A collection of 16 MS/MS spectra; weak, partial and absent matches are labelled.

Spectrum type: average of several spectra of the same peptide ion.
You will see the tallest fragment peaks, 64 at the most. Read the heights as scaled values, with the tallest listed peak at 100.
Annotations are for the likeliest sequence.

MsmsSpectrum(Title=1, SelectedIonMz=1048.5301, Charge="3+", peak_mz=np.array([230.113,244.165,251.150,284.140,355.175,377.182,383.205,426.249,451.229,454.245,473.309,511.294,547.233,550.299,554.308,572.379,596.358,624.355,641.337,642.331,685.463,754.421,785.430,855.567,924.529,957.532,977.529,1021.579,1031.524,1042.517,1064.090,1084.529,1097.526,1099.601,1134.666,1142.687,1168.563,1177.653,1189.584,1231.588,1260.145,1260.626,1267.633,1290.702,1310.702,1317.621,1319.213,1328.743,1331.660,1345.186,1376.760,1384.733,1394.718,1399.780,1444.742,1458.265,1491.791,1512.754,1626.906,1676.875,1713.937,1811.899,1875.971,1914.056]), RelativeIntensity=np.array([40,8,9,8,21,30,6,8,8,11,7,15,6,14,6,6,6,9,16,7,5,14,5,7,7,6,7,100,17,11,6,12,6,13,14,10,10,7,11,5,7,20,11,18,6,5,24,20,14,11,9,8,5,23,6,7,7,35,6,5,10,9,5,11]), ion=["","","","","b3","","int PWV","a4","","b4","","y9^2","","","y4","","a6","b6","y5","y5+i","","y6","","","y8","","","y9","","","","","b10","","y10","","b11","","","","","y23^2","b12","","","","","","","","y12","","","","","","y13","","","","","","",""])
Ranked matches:
1) APWVGITQDEAVAQN[+0.9840]ADNQLPGIISHIER: good, 95%
Mods: deamidation on N15
Formula: C137H215N39O46
Theoretical neutral mass: 3142.5683 Da
Cleavages seen: 14 of 28
Order taken from the database: A1-W3, G5-I6, T7-E10, A13-A16, N18-Q19, G22-I23, H26-R29

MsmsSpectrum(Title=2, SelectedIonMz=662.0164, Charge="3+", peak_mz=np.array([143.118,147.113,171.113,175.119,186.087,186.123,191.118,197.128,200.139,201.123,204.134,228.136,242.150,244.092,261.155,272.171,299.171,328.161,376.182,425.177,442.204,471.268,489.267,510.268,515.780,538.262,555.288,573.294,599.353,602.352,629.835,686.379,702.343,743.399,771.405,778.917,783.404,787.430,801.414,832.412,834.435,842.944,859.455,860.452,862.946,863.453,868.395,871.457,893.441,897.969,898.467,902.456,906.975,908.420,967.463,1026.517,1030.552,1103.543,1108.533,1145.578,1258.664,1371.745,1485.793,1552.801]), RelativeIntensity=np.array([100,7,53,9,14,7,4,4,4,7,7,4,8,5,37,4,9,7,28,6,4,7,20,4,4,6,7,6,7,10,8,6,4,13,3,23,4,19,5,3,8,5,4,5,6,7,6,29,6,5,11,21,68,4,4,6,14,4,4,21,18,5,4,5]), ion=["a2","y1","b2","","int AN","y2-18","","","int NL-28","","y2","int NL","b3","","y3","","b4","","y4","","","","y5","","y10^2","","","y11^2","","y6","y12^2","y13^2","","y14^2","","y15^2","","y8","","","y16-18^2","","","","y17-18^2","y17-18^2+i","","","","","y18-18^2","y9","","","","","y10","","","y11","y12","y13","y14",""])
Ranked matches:
1) AVAGQ[+0.9840]ANLLDKDGQIIDGGK: fair, 65%
2) AVAGQAN[+0.9840]LLDKDGQIIDGGK: speculative, 35%

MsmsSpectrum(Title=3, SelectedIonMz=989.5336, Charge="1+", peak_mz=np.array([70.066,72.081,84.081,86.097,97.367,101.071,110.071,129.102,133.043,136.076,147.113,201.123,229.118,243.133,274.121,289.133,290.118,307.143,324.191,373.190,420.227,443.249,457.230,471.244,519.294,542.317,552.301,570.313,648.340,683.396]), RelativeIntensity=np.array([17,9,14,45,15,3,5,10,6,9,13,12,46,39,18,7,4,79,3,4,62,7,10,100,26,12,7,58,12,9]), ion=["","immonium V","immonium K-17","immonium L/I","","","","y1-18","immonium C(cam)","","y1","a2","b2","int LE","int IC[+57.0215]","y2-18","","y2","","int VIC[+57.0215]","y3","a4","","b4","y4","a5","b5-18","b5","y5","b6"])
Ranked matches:
1) DILEVIC[+57.0215]K: firm, 99%
Mods: carbamidomethylation on C7
Formula: C43H76N10O14S
Theoretical neutral mass: 988.5263 Da
Cleavages seen: 6 of 7
Order taken from the database: D1-I2

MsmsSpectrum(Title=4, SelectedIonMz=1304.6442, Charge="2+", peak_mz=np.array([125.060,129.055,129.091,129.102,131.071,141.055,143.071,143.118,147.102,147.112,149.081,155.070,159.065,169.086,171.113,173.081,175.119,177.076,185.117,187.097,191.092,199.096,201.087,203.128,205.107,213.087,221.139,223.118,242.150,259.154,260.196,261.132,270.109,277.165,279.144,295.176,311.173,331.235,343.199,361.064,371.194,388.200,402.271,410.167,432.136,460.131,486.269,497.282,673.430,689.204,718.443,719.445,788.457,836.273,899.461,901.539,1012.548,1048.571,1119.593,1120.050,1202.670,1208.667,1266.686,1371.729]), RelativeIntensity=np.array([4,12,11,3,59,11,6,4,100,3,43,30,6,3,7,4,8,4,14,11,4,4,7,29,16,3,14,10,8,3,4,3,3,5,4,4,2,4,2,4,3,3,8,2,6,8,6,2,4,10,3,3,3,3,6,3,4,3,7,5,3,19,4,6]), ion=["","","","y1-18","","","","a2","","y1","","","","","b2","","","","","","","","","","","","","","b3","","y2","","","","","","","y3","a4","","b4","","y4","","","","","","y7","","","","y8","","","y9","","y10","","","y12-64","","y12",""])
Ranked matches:
1) AVAEPDGSASETNLFAM[+15.9949]LDSAIAALK: good, 90%
Mods: oxidation on M17
Formula: C112H182N28O41S
Theoretical neutral mass: 2607.2738 Da
Cleavages seen: 12 of 25
Order taken from the database: A1-V2, P5-L14, F15-A16, S20-I22

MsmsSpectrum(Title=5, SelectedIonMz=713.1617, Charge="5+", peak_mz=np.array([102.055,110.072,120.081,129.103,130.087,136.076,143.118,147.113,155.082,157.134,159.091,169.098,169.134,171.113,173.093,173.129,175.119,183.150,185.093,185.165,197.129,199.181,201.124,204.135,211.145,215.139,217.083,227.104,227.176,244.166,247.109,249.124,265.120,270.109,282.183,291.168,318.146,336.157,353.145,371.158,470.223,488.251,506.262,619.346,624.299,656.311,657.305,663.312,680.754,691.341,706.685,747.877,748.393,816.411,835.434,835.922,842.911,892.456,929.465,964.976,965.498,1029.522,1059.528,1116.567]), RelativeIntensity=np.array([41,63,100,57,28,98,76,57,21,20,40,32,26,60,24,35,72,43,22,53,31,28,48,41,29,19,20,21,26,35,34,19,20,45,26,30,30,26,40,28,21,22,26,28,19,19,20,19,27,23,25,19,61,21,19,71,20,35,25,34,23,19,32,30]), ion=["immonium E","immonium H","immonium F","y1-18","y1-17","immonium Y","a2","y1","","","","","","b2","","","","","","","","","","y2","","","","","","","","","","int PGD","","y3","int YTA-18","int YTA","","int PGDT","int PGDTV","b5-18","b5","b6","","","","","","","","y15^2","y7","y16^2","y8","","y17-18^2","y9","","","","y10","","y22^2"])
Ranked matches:
1) AVYTALLEPGDTVLGMN[+0.9840]LAHGGHLTHGSPVNFSGK: good, 90%
Mods: deamidation on N17
Formula: C158H245N43O49S
Theoretical neutral mass: 3560.7722 Da
Cleavages seen: 13 of 34
Order taken from the database: A1-V2, Y3-A5, L7-V13, L14-A19, G21-T25, P29-F32

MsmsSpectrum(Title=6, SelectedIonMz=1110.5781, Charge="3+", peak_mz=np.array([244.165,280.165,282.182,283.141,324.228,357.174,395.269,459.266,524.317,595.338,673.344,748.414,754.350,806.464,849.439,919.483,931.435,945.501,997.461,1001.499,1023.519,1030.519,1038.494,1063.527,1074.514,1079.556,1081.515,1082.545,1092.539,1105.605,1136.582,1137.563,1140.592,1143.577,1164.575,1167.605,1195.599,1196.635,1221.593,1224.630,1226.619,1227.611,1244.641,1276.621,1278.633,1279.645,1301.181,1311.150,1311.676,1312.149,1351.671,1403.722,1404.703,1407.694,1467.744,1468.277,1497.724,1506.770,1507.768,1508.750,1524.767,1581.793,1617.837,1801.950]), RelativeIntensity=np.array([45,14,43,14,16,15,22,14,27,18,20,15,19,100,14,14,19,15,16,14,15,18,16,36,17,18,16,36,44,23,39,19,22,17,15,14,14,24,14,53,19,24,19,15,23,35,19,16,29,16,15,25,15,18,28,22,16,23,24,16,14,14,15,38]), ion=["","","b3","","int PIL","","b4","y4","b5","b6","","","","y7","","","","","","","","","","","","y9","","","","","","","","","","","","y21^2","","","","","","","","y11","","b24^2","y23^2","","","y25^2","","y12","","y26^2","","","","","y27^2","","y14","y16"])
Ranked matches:
1) APILEALN[+0.9840]DLGYEKPSPIQAEC[+57.0215]IPHLLNGR: good, 90%
Mods: deamidation on N8 and carbamidomethylation on C22
Formula: C148H237N39O46S
Theoretical neutral mass: 3328.7126 Da
Cleavages seen: 14 of 29
Order taken from the database: A1-I3, N8-D9, L10-K14, P15-S16, P17-I18, A20-E21, C22-I23, H25-L26, L27-R30

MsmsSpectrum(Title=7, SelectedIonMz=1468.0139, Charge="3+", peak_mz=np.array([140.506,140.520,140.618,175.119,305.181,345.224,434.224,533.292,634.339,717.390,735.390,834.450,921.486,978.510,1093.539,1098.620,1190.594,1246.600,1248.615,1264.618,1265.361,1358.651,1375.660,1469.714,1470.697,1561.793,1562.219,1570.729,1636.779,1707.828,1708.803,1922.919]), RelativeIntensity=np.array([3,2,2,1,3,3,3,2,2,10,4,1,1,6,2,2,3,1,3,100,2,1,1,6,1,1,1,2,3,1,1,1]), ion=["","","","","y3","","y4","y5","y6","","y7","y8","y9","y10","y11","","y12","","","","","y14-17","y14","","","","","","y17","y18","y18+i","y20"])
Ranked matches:
1) AVMALC[+57.0215]STPVMAAEQGGFSGPSTTQSQAGGFQGPN[+0.9840]GSVTTVESAK: good, 90%
Mods: carbamidomethylation on C6 and deamidation on N35
Formula: C184H293N51O68S3
Theoretical neutral mass: 4401.0199 Da
Cleavages seen: 14 of 44
Order taken from the database: A1-Q25, S26-Q27, G29-F31, Q32-G33, S43-K45

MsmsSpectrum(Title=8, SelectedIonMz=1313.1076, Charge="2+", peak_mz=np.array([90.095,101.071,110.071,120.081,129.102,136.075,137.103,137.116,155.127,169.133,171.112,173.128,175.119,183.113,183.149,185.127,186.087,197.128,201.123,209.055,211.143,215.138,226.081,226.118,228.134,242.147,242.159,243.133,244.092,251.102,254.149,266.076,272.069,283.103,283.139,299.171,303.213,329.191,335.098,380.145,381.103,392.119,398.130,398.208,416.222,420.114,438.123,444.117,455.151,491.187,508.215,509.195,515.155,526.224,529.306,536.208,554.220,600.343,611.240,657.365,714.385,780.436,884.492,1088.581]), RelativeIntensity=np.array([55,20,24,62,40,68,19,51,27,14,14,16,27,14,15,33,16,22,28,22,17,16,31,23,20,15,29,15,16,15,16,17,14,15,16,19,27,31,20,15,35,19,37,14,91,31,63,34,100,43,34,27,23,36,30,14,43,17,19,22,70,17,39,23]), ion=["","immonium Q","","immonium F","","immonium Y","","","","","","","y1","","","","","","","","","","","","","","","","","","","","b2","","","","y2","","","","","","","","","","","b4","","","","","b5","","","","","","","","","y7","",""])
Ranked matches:
1) C[+39.9949]QGDAISETWLYQYFPPAPDKR: good, 90%
Mods: cyclised carbamidomethylation on C1
Theoretical neutral mass: 2624.2006 Da
Cleavages seen: 6 of 21
Order taken from the database: C1-Q2, G3-D4, I6-F15, P16-D20

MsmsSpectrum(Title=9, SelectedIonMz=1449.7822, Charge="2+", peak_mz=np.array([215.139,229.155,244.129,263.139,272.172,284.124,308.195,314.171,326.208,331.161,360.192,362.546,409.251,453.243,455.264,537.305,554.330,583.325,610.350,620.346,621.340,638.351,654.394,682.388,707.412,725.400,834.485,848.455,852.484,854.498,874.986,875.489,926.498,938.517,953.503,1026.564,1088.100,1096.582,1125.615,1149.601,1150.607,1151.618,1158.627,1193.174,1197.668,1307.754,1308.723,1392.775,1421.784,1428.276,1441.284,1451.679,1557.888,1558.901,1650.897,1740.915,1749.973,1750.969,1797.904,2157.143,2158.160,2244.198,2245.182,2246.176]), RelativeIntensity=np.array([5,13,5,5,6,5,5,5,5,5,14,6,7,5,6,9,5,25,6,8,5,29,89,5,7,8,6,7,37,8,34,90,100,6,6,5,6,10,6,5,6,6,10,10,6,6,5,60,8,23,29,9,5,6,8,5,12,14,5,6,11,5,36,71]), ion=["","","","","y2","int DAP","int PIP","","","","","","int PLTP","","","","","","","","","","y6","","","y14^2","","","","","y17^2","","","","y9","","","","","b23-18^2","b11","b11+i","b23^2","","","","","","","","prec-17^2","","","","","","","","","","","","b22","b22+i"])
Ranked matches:
1) DLATN[+0.9840]PIPVLDGELVGALRPSDAPLTPR: tentative, 60%

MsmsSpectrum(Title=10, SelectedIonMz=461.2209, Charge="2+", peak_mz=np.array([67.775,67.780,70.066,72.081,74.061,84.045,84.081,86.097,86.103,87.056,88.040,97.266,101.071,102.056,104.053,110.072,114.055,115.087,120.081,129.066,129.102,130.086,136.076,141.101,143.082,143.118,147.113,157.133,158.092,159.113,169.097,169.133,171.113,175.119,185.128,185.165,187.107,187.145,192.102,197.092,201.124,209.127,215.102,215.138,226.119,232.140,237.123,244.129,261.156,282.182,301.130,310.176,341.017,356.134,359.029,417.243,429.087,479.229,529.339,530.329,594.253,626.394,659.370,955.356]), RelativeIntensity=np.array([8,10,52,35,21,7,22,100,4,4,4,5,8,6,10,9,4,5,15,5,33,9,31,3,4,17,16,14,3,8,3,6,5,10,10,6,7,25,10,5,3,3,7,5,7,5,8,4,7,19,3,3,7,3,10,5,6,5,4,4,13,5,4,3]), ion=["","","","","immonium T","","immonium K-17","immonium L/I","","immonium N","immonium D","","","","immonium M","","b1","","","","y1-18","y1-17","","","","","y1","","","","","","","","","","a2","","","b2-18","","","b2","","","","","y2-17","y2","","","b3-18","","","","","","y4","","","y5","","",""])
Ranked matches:
1) [+42.0106]-ATIDSMNK: firm, 99%
Mods: acetylation on the N-terminus
Formula: C37H64N10O15S
Theoretical neutral mass: 920.4273 Da
Cleavages seen: 6 of 7
Order taken from the database: S5-M6

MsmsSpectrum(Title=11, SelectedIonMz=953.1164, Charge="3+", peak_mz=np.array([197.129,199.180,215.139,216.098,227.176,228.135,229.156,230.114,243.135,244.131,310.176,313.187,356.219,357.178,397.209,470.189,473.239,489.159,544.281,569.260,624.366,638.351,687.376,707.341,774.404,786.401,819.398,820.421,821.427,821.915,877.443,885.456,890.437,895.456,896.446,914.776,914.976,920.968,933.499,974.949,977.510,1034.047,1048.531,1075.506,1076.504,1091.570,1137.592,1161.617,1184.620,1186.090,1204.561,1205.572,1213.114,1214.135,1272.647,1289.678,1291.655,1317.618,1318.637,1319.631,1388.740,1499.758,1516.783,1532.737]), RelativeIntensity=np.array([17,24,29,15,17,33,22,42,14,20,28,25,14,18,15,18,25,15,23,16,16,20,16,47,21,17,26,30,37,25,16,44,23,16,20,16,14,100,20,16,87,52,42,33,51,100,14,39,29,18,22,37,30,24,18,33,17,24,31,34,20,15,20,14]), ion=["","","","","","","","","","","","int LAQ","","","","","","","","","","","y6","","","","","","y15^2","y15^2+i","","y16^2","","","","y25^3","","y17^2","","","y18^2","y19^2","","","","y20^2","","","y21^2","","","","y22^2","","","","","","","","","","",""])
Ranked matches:
1) DDSN[+0.9840]GWDLLAQAEAALNNRDQELAAR: good, 90%
Mods: deamidation on N4
Formula: C118H185N37O46
Theoretical neutral mass: 2856.3274 Da
Cleavages seen: 10 of 25
Order taken from the database: D2-N4, A12-D20, Q21-R26

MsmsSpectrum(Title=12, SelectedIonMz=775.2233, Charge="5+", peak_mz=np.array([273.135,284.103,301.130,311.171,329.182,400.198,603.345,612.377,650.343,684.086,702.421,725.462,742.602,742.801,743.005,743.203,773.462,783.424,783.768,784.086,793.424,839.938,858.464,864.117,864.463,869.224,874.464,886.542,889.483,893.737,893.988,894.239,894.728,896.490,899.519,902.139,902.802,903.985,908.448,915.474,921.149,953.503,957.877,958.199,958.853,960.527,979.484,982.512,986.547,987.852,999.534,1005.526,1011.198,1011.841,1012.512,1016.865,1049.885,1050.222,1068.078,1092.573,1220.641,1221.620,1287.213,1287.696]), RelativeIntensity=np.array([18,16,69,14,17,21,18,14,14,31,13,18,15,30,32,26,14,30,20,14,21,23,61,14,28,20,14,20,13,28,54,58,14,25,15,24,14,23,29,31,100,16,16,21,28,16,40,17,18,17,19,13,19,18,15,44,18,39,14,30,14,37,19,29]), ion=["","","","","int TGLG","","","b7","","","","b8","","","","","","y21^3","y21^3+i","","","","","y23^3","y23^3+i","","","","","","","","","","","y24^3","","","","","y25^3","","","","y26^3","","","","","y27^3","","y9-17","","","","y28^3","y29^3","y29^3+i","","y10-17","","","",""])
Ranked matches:
1) AVITGLGIVSSIGNNQQEVLASLREGRSGITFSQELK: good, 90%
Mods: none
Formula: C167H283N49O56
Theoretical neutral mass: 3871.0803 Da
Cleavages seen: 9 of 36
Order taken from the database: A1-G7, N15-Q16, Q17-K37

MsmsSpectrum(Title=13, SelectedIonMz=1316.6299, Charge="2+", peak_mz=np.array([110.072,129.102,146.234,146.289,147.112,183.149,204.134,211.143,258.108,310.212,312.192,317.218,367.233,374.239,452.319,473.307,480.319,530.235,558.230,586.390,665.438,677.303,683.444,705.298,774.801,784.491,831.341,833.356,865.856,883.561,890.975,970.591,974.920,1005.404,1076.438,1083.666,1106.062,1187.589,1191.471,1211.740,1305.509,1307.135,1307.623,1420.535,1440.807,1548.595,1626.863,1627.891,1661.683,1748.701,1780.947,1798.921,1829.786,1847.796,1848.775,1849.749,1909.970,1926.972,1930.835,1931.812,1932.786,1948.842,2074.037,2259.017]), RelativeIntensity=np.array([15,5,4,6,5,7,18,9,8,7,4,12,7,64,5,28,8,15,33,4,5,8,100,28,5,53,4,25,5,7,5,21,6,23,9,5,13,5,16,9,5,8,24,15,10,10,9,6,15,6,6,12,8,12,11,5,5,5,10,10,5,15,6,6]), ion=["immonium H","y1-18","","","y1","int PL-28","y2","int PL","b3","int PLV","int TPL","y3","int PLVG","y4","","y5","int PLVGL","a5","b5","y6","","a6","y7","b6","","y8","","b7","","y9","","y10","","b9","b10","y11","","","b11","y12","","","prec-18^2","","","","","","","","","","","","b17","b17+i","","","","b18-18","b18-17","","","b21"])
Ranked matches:
1) DAAYHFQGDADN[+0.9840]DQLSVTPLVGLGK: good, 90%
2) DAAYHFQGDADNDQ[+0.9840]LSVTPLVGLGK: speculative, 10%
Mods: deamidation on N12
Formula: C115H174N30O41
Theoretical neutral mass: 2631.2453 Da
Cleavages seen: 19 of 24
Order taken from the database: D1-A3, Y4-H5, G8-D9, N12-D13

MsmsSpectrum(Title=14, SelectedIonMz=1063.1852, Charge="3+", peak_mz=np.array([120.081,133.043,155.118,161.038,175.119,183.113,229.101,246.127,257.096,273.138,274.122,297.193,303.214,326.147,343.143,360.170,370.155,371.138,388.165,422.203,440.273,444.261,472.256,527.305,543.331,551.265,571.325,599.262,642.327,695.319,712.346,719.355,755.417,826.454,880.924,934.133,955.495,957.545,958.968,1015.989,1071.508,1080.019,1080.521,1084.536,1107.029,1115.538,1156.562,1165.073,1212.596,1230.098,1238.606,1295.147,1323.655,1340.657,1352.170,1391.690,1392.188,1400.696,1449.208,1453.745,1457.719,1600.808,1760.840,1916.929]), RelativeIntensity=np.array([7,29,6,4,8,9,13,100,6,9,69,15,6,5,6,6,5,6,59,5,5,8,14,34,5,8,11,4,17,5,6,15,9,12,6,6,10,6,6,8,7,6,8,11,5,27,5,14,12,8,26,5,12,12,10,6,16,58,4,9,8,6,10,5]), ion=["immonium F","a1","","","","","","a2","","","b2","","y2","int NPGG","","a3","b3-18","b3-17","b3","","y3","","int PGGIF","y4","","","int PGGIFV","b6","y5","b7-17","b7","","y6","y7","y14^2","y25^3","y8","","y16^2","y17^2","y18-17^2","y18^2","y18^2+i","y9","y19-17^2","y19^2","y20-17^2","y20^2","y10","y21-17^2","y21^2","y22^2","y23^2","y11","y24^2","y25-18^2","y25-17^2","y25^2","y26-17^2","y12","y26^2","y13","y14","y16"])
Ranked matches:
1) C[+57.0215]LNPGGIFVAQNGVC[+57.0215]FLQQEEAIDSHRK: firm, 99%
Mods: carbamidomethylation on C1 and carbamidomethylation on C15
Formula: C137H215N41O43S2
Theoretical neutral mass: 3186.5339 Da
Cleavages seen: 24 of 27
Order taken from the database: C1-L2, G13-V14, R27-K28

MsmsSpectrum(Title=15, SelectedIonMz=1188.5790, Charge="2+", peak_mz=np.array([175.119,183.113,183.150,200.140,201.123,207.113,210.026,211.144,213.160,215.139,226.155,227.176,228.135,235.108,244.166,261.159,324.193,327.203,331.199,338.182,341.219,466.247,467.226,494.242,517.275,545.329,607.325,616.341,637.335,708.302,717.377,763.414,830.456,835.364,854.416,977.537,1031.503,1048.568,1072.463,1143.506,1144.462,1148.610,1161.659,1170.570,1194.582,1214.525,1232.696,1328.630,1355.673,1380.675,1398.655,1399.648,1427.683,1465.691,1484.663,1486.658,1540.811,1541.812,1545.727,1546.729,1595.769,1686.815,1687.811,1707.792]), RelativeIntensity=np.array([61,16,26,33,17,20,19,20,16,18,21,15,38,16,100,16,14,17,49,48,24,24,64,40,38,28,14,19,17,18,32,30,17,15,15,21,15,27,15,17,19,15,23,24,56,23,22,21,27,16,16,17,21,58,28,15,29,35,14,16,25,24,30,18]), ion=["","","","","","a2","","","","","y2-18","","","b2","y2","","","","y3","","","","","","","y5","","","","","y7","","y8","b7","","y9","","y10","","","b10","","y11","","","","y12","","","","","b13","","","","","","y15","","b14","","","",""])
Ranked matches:
1) AYEEGWVGN[+0.9840]HALAFIGDTLSPK: firm, 99%
Mods: deamidation on N9
Formula: C109H158N26O34
Theoretical neutral mass: 2375.1434 Da
Cleavages seen: 11 of 21
Order taken from the database: A1-Y2, E3-V7, G8-H10, G16-D17, T18-L19, P21-K22

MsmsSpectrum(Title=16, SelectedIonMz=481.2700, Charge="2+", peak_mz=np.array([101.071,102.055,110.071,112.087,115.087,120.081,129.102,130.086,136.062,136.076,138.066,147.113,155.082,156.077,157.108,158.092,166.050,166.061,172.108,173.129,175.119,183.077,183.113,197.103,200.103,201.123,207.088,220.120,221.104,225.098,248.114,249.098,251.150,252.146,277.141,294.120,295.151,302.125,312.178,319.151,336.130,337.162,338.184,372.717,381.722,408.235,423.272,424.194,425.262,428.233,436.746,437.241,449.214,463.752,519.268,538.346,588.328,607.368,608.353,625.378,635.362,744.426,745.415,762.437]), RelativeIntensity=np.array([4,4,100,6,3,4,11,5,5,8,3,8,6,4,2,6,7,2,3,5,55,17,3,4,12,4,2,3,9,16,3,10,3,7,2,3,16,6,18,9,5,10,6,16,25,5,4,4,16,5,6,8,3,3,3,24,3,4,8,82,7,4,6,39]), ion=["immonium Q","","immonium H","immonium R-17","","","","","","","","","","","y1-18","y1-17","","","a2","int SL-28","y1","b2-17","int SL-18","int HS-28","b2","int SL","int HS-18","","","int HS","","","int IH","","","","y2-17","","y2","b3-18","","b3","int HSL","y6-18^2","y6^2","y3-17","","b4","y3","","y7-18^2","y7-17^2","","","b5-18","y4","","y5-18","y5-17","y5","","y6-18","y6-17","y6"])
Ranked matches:
1) AQHSLIHR: firm, 99%
Mods: none
Formula: C41H68N16O11
Theoretical neutral mass: 960.5253 Da
Cleavages seen: 6 of 7
Order taken from the database: A1-Q2

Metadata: The sample was prepared from Escherichia coli. Fragmentation by HCD.